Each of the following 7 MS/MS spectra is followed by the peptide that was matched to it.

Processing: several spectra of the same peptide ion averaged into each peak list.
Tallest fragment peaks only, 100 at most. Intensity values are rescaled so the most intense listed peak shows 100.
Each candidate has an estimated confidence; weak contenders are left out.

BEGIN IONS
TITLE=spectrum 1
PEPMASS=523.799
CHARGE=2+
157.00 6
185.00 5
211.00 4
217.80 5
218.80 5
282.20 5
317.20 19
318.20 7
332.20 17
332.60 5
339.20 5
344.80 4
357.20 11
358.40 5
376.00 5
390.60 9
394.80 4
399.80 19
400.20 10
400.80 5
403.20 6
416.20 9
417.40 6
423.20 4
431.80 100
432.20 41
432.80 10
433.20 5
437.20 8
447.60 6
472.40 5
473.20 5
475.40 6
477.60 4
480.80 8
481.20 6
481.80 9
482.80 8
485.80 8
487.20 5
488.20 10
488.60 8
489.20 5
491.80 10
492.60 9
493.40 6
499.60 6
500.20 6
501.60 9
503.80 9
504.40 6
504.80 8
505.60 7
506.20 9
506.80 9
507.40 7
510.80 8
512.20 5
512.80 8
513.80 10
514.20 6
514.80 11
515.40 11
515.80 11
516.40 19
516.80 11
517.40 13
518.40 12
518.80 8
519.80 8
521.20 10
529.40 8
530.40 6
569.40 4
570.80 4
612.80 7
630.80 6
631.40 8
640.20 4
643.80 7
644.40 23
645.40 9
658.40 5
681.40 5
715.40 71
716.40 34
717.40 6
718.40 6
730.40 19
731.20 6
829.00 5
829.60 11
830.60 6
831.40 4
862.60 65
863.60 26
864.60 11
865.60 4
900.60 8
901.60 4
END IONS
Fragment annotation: 431.80 (y8(2+)), 715.40 (y7), 862.60 (y8), 716.40 (y7 13C), 863.60 (y8 13C), 644.40 (y6), 317.20 (y3), 730.40 (b7), 332.20 (b3), 514.80 (prec-H2O(2+)), 829.60 (b8), 645.40 (y6 13C), 416.20 (y4), 488.60 (y9(2+)), 631.40 (b6), 529.40 (y5), 900.60 (b9), 403.20 (b4), 830.60 (b8 13C), 500.20 (b5-H2O), 901.60 (b9 13C)
Ranking:
- ALM(ox)ADLVVAK | 0.99

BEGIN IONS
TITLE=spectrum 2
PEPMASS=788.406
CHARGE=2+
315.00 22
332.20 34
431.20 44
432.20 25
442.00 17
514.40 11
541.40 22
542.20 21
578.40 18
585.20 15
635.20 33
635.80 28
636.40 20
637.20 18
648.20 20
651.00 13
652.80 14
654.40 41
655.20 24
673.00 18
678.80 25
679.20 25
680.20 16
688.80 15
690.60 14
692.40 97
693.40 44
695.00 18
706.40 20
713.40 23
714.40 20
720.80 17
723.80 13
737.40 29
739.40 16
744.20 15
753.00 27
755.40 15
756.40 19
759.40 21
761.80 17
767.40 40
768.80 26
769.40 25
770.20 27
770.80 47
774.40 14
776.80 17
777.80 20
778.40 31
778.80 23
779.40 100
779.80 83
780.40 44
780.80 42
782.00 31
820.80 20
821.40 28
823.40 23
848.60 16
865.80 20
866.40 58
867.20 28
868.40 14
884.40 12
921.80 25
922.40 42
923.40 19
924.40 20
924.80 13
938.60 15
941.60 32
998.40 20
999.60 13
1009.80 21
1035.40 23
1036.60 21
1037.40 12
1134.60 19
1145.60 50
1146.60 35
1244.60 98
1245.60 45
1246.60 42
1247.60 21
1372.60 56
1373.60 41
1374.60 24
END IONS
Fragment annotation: 779.40 (prec-H2O(2+)), 1244.60 (b13), 692.40 (y7), 866.40 (b9-H2O), 1372.60 (b14), 1145.60 (b12), 1245.60 (b13 13C), 431.20 (y4), 693.40 (y7 13C), 922.40 (y9), 654.40 (b7), 1373.60 (b14 13C), 1146.60 (b12 13C), 332.20 (y3), 635.20 (y6), 941.60 (b10), 737.40 (b8-H2O), 821.40 (y8), 1035.40 (y10), 541.40 (b6), 998.40 (b11), 1134.60 (y11), 578.40 (y5), 755.40 (b8), 999.60 (b11 13C), 884.40 (b9)
Ranking:
- (ac)-ASLGAVLTEGGM(ox)VQGK | 0.99

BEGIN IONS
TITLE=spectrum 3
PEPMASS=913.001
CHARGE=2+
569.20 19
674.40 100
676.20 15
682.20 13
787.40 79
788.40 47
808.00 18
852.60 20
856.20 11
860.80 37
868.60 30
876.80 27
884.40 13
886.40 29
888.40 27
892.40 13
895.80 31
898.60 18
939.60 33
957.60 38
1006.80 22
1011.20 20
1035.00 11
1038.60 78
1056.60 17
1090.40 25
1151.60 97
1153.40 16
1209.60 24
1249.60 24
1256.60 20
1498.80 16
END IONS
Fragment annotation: 674.40 (y7), 1151.60 (b12), 787.40 (y8), 1038.60 (b11), 788.40 (y8 13C), 957.60 (y10), 939.60 (b10), 868.60 (b9), 886.40 (y9), 1256.60 (y13), 569.20 (b6), 1056.60 (y11), 1498.80 (y15)
Ranking:
- GGLVEIEAVAVLGPITEAS | 0.90

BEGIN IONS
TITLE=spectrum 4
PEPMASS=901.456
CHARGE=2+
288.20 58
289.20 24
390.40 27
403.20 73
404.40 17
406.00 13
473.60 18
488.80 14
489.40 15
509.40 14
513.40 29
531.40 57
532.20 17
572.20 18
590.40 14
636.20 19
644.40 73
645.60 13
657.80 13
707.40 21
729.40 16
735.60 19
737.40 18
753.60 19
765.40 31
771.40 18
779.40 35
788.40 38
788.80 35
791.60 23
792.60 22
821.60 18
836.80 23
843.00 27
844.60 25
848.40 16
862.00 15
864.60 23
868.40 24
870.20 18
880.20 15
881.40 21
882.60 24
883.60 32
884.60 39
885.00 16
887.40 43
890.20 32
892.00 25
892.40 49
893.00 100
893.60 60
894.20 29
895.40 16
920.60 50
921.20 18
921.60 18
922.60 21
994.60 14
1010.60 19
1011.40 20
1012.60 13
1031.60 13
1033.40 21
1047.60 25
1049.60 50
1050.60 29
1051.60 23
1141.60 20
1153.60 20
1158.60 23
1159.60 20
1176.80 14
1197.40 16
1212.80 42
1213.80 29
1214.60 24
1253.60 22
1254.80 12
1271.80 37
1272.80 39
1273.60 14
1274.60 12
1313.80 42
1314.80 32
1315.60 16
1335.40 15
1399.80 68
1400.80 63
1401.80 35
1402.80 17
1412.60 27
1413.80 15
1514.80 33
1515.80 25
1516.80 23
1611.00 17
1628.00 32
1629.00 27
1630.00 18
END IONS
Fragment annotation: 403.20 (y3), 644.40 (y5), 1399.80 (b11), 1400.80 (b11 13C), 288.20 (y2), 531.40 (y4), 1049.60 (y8), 920.60 (y7), 892.40 (prec-H2O(2+)), 1212.80 (y9), 1313.80 (y10), 788.40 (y12(2+)), 1271.80 (b10), 1514.80 (b12), 1628.00 (b13), 1314.80 (y10 13C), 1213.80 (y9 13C), 1050.60 (y8 13C), 513.40 (y4-H2O), 390.40 (b3), 1412.60 (y11), 1629.00 (b13 13C), 1515.80 (b12 13C), 882.60 (b7), 1158.60 (b9), 791.60 (y6), 864.60 (b7-H2O), 1159.60 (b9 13C), 735.60 (b6-H2O), 753.60 (b6), 404.40 (y3 13C), 489.40 (b4), 590.40 (b5), 1031.60 (y8-H2O), 645.60 (y5 13C)
Ranking:
- ILYVTYEEM(ox)LQDLR | 0.99

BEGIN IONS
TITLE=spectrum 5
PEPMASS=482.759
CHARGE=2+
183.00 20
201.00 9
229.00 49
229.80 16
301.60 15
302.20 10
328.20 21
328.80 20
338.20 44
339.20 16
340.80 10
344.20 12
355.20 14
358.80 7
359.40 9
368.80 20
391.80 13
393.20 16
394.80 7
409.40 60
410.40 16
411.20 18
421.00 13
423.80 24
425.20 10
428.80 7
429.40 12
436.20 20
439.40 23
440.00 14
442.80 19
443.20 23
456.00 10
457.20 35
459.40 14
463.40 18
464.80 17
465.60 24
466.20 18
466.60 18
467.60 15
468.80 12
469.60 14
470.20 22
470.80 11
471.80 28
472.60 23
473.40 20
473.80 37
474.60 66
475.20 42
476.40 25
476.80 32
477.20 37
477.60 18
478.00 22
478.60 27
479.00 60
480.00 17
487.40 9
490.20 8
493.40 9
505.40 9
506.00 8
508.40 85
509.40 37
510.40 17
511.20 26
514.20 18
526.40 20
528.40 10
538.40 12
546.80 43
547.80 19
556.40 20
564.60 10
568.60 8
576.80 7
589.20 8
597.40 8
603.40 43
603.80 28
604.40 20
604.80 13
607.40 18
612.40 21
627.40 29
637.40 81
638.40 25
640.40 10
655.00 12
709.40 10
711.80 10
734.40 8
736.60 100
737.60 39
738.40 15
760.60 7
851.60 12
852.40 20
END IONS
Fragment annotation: 736.60 (y6), 508.40 (y4), 637.40 (y5), 409.40 (y3), 229.00 (b2), 338.20 (y2), 737.60 (y6 13C), 473.80 (prec-H2O(2+)), 509.40 (y4 13C), 457.20 (b4), 627.40 (b6), 638.40 (y5 13C), 328.20 (b3), 556.40 (b5), 410.40 (y3 13C), 851.60 (y7)
Ranking:
- IDVEVAYR | 0.99

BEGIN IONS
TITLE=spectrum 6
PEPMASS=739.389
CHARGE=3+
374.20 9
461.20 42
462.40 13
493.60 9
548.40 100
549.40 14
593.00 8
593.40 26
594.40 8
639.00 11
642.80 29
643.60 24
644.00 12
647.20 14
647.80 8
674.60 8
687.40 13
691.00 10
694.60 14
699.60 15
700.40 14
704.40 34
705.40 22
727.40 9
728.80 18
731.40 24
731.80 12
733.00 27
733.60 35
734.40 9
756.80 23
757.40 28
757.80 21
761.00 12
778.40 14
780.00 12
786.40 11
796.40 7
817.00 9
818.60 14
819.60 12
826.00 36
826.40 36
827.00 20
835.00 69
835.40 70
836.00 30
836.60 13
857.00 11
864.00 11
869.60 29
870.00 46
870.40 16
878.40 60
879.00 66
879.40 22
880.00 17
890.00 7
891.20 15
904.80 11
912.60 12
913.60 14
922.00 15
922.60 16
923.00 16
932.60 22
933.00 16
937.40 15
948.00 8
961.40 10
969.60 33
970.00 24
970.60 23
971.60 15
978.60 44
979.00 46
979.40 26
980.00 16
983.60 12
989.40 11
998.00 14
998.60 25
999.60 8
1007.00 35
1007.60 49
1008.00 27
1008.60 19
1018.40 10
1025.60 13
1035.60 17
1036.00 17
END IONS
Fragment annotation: 548.40 (y6), 835.40 (b17(2+)), 878.40 (b18(2+)), 979.00 (b20(2+)), 461.20 (y5), 733.60 (prec-H2O(3+)), 1007.00 (b21(2+)), 704.40 (y8), 642.80 (b13(2+)), 593.40 (b12(2+)), 932.60 (y10), 1035.60 (b22(2+)), 922.00 (b19(2+)), 699.60 (b14(2+)), 549.40 (y6 13C), 462.40 (y5 13C), 786.40 (b8), 374.20 (y4)
Ranking:
- DTRPSSAALSQAVLDGVSSLGGK | 0.99

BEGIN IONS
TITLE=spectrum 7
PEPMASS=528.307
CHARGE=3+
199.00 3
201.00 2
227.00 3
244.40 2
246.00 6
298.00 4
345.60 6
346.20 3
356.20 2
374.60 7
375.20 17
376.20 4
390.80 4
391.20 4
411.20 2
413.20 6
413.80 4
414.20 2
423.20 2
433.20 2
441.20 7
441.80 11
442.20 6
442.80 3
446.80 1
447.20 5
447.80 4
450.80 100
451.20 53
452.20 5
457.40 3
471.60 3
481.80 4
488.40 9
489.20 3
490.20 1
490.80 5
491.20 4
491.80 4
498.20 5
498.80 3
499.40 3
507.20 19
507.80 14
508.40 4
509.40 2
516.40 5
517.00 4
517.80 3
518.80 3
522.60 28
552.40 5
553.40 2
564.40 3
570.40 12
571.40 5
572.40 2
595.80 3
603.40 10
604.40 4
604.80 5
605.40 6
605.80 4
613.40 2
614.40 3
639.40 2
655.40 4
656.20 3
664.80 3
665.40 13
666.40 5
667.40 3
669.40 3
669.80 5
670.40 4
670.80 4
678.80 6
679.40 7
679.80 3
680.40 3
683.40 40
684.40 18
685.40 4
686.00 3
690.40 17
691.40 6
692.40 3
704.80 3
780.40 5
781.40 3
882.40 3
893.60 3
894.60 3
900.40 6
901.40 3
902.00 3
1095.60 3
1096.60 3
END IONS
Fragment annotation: 450.80 (y8(2+)), 683.40 (b6), 522.60 (prec-H2O(3+)), 507.20 (y9(2+)), 684.40 (b6 13C), 690.40 (y6), 375.20 (y3), 665.40 (b6-H2O), 570.40 (b5), 441.80 (y8-H2O(2+)), 603.40 (y5), 488.40 (y4), 691.40 (y6 13C), 571.40 (b5 13C), 666.40 (b6-H2O 13C), 604.40 (y5 13C), 376.20 (y3 13C), 1095.60 (b10), 489.20 (y4 13C), 893.60 (b8), 457.40 (b4), 356.20 (b3)
Ranking:
- LLETLLPLSDLEAR | 0.99

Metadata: Origin (species): Danio rerio. Note that fragmentation was by CID. The fragment scans are low resolution (about ±0.5 m/z).